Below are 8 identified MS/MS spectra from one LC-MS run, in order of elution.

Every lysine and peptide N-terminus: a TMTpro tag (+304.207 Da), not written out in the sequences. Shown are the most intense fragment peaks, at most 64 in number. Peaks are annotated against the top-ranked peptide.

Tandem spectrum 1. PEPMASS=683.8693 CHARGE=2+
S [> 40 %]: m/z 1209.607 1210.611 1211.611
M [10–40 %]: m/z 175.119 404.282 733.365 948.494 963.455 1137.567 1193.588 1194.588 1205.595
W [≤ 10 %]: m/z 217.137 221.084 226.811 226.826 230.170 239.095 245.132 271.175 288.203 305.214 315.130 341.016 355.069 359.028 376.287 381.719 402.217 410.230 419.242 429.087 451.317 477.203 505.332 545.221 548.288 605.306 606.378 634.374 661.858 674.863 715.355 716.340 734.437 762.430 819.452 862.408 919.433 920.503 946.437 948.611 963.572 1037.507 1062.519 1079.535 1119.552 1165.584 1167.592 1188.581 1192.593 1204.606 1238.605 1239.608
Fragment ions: 175.119: y1 +R; 288.203: y2 +I; 419.242: y3 +M; 548.288: y4 +E; 605.306: y5 +G; 733.365: y6 +Q; 862.408: y7 +E; 963.455: y8 +T; 404.282: b1 +V; 505.332: b2 +T; 634.374: b3 +E; 762.430: b4 +Q; 819.452: b5 +G; 948.494: b6 +E; 1079.535: b7 +M; 271.175: y2-NH3; 402.217: y3-NH3; 715.355: y6-H2O; 716.340: y6-NH3; 946.437: y8-NH3; 376.287: a1; 606.378: a3; 734.437: a4; 920.503: a6; 674.863: precursor-H2O(2+); 315.130: int(EQG); 305.214: intact tag
Best match: VTEQGEMIR
Estimated probability: 0.99

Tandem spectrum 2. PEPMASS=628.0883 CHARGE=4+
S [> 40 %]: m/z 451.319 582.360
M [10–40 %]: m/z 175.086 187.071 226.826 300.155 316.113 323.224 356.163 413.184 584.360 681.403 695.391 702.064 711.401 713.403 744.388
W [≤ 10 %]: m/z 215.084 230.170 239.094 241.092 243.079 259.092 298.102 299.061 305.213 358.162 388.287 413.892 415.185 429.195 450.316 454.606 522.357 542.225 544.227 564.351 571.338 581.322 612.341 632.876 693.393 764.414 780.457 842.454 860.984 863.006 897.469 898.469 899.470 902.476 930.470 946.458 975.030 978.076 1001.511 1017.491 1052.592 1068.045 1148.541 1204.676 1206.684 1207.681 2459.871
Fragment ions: 451.319: y1 +K; 695.391: y3 +DE; 564.351: y4(2+) +K; 632.876: y5(2+) +H; 681.403: y6(2+) +P; 454.606: y6(3+); 581.322: b2 +FE; 744.388: b3 +Y; 930.470: b4 +W; 1001.511: b5 +A; 1148.541: b6 +M(+15.99); 899.470: b9-NH3(2+); 902.476: a4; 305.213: intact tag
Best match: FEYWAM(+15.99)PHKDEK
Estimated probability: 0.99

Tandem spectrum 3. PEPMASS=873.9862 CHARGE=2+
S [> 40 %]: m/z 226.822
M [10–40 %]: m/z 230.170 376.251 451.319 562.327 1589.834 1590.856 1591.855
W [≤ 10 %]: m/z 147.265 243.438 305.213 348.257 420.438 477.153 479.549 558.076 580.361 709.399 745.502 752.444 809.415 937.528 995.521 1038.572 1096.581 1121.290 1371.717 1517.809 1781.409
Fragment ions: 451.319: y1 +K; 580.361: y2 +E; 752.444: y4 +TA; 937.528: y7 +GGA; 1038.572: y8 +T; 1371.717: y10 +WF; 376.251: b1 +A; 562.327: b2 +W; 709.399: b3 +F; 995.521: b7; 1096.581: b8 +T; 348.257: a1; 305.213: intact tag
Best match: AWFTGGATAEK
Estimated probability: 0.99

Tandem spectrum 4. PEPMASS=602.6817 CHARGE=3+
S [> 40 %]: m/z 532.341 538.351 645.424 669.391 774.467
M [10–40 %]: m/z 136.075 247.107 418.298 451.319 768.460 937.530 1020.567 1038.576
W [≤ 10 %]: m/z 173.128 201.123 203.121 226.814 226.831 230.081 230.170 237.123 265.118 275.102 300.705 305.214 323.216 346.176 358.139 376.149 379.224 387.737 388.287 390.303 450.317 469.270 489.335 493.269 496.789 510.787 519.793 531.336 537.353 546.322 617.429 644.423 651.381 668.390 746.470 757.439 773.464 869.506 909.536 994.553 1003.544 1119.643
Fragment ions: 451.319: y1 +K; 538.351: y2 +S; 669.391: y3 +M; 768.460: y4 +V; 869.506: y5 +T; 418.298: b1 +L; 532.341: b2 +N; 645.424: b3 +L; 774.467: b4 +E; 937.530: b5 +Y; 1038.576: b6 +T; 651.381: y3-H2O; 757.439: b4-NH3; 1020.567: b6-H2O; 1119.643: b7-H2O; 390.303: a1; 617.429: a3; 746.470: a4; 909.536: a5; 173.128: int(TV-CO); 201.123: int(TV); 237.123: int(YT-CO); 247.107: int(YT-H2O); 265.118: int(YT); 136.075: imm. Y; 305.214: intact tag
Best match: LNLEYTVMSK
Estimated probability: 0.99

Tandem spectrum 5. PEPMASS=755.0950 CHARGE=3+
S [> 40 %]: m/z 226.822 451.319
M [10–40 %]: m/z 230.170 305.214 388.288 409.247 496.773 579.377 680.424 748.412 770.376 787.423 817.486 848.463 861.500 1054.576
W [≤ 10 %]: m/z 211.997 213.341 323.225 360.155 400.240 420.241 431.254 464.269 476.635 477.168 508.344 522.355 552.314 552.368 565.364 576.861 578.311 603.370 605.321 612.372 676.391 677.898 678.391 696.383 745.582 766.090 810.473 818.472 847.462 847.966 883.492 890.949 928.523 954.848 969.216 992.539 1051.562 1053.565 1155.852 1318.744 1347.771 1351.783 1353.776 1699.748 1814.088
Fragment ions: 451.319: y1 +K; 508.344: y2 +G; 579.377: y3 +A; 680.424: y4 +T; 817.486: y5 +H; 409.247: y5(2+); 578.311: b3 +SDA; 748.412: b5 +LG; 861.500: b6 +L; 992.539: b7 +M; 1318.744: b10 +QVV; 400.240: y5-H2O(2+); 928.523: y6-NH3; 464.269: y6-H2O(2+); 305.214: intact tag
Best match: SDALGLMQVVQHTAGK
Estimated probability: 0.99

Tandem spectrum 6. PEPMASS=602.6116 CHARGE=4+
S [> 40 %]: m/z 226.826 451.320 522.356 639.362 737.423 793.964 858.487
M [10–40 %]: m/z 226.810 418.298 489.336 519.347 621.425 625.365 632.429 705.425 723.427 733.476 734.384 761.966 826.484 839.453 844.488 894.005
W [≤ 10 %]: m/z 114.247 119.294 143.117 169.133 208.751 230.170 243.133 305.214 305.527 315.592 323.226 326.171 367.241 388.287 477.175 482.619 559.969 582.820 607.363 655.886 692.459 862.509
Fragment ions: 451.320: y1 +K; 522.356: y2 +A; 621.425: y3 +V; 692.459: y4 +A; 418.298: b1 +I; 582.820: b7(2+); 639.362: b8(2+) +L; 737.423: b10(2+) +PV; 793.964: b11(2+) +L; 858.487: b12(2+) +E; 894.005: b13(2+) +A; 243.133: int(LE); 305.214: intact tag
Best match: ISNIREM(+15.99)LPVLEAVAK
Estimated probability: 0.99

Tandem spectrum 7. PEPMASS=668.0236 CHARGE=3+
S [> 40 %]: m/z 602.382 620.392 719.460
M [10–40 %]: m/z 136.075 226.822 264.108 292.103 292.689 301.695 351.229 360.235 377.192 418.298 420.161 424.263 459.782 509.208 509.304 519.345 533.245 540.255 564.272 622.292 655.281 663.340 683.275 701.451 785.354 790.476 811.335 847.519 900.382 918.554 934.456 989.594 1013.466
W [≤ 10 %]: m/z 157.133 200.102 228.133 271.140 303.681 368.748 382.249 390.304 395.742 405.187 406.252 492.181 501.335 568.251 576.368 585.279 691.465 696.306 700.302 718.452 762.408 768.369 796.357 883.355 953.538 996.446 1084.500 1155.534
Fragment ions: 564.272: y6; 663.340: y7 +V; 762.408: y8 +V; 934.456: y10 +GD; 136.075: imm. Y
Best match: GYPLAYVGDVVGTGSSR
Estimated probability: 0.90

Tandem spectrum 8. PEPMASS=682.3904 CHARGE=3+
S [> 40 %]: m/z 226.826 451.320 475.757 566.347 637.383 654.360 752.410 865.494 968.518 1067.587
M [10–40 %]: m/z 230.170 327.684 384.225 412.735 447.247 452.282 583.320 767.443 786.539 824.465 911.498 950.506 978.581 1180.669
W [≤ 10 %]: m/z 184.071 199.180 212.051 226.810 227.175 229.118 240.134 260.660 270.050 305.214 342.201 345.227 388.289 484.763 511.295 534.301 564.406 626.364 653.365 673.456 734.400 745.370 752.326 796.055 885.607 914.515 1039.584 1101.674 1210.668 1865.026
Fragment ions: 451.320: y1 +K; 566.347: y2 +D; 637.383: y3 +A; 752.410: y4 +D; 865.494: y5 +I; 978.581: y6 +I; 452.282: b1 +F; 583.320: b2 +M; 654.360: b3 +A; 767.443: b4 +L; 824.465: b5 +G; 911.498: b6 +S; 968.518: b7 +G; 1067.587: b8 +V; 1180.669: b9 +I; 734.400: y4-H2O; 950.506: b7-H2O; 626.364: a3; 199.180: int(II-CO); 227.175: int(II); 229.118: int(ID); 342.201: int(IID); 305.214: intact tag
Best match: FMALGSGVIIDADK
Estimated probability: 0.99

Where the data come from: The proteins were cleaved with trypsin. The peptides were measured on Orbitrap Fusion Lumos.